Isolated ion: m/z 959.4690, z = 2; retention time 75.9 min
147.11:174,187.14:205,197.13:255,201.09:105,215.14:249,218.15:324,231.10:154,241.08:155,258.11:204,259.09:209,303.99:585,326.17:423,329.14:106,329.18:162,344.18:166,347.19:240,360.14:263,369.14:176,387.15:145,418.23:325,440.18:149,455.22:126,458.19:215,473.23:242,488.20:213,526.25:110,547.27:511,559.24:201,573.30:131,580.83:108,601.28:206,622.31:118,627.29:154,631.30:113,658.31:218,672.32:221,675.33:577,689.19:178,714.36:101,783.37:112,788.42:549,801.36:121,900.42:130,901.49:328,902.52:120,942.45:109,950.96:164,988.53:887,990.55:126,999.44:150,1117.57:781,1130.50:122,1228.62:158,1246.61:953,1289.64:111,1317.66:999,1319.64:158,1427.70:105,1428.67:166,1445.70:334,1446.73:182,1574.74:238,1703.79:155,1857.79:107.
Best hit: ITEEQAEESLLQEAEAK
Conf.: 0.99
Modified residues: none | Precursor error: +1.0 ppm | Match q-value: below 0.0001 | Observed mass: 1916.923 Da
Matched peaks:
147.11:174 y1,187.14:205 a2,197.13:255 b2-H2O,201.09:105 internal AE,215.14:249 b2,218.15:324 y2,231.10:154 internal TE,241.08:155 internal EE-H2O,258.11:204 internal EQ,259.09:209 internal EE,303.99:585 ?,326.17:423 b3-H2O,329.14:106 internal EQA,329.18:162 y3-H2O,344.18:166 b3,347.19:240 y3,360.14:263 internal TEE,369.14:176 internal EEQ-H2O,387.15:145 internal EEQ,418.23:325 y4,440.18:149 ?,455.22:126 b4-H2O,458.19:215 internal EEQA,473.23:242 b4,488.20:213 internal TEEQ,526.25:110 ?,547.27:511 y5,559.24:201 ?,573.30:131 ?,580.83:108 ?,601.28:206 b5,622.31:118 ?,627.29:154 ?,631.30:113 ?,658.31:218 y6-NH3,672.32:221 b6,675.33:577 y6,689.19:178 ?,714.36:101 y13-H2O++,783.37:112 ?,788.42:549 y7,801.36:121 b7,900.42:130 ?,901.49:328 y8,902.52:120 ?,942.45:109 ?,950.96:164 p-NH3++,988.53:887 y9,990.55:126 ?,999.44:150 b9-H2O,1117.57:781 y10,1130.50:122 b10,1228.62:158 y11-H2O,1246.61:953 y11,1289.64:111 ?,1317.66:999 y12,1319.64:158 ?,1427.70:105 y13-H2O,1428.67:166 y13-NH3,1445.70:334 y13,1446.73:182 ?,1574.74:238 y14,1703.79:155 y15,1857.79:107 ?.

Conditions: Biological source: Bos taurus. Conditions of this sample: material: hypothalamic arcuate nucleus. For digestion, trypsin was used. Measured on Q Exactive HF (HCD).